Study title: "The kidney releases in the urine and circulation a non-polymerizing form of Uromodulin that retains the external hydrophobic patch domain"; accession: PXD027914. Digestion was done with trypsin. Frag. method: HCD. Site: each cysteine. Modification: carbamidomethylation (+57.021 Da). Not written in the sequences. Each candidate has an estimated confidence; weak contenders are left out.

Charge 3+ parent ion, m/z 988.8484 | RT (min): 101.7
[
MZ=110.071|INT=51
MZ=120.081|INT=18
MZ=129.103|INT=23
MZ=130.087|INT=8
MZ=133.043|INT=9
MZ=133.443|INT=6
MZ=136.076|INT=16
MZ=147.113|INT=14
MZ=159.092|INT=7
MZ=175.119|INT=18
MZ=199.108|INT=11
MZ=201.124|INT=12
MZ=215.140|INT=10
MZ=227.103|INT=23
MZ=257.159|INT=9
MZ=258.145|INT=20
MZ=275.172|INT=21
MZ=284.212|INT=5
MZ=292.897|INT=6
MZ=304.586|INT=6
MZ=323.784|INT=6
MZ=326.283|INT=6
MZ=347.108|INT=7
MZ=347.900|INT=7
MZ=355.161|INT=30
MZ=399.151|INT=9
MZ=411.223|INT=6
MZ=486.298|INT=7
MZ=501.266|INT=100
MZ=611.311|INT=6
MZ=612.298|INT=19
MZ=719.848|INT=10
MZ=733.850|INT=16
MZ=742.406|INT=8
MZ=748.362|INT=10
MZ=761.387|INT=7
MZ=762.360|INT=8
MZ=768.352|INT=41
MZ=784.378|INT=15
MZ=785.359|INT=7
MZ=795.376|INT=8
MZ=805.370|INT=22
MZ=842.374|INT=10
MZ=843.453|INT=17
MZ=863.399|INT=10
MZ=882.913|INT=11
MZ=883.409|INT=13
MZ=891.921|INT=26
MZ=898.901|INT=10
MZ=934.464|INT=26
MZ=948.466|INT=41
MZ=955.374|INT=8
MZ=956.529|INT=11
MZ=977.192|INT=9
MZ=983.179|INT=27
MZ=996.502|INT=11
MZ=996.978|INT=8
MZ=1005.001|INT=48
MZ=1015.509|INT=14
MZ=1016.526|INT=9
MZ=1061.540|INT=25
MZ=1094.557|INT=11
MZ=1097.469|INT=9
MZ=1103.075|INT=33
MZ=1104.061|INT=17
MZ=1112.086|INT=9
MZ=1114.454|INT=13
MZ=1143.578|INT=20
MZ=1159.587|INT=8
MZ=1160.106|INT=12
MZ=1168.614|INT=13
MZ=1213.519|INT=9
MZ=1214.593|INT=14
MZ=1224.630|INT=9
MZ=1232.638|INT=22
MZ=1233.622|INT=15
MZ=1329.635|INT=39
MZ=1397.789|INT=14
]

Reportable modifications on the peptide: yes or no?
Yes, record deamidation on N12.

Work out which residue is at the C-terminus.
Lysine (K).

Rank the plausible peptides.
RMELSMGPIQAN(+0.98)HTGTGLLLTLQPEQK
Certainty: 98%

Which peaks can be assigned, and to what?
y1 147.113
y2 275.172
y4 501.266
y6 742.406
y7 843.453
y8 956.529
y13 1397.789
b6 748.362
b7 805.370
b9 1015.509
b10 1143.578
b11 1214.593
b12 1329.635
b13²⁺ 733.850
b14²⁺ 784.378
b16²⁺ 863.399
b17²⁺ 891.921
b18²⁺ 948.466
b19²⁺ 1005.001
b20²⁺ 1061.540
b21²⁺ 1112.086
b22²⁺ 1168.614
b23²⁺ 1232.638
y1-H2O 129.103
y1-NH3 130.087
y2-H2O 257.159
y2-NH3 258.145
y5-H2O 611.311
y5-NH3 612.298
b17-H2O²⁺ 882.913
b17-NH3²⁺ 883.409
b19-NH3²⁺ 996.502
b21-H2O²⁺ 1103.075
b22-H2O²⁺ 1159.587
b22-NH3²⁺ 1160.106
prec-NH3³⁺ 983.179
PE-CO internal 199.108
LS internal 201.124
LT internal 215.140
PE internal 227.103
QPE internal 355.161
imm(H) 110.071

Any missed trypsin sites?
Count: 1. Location: after R1.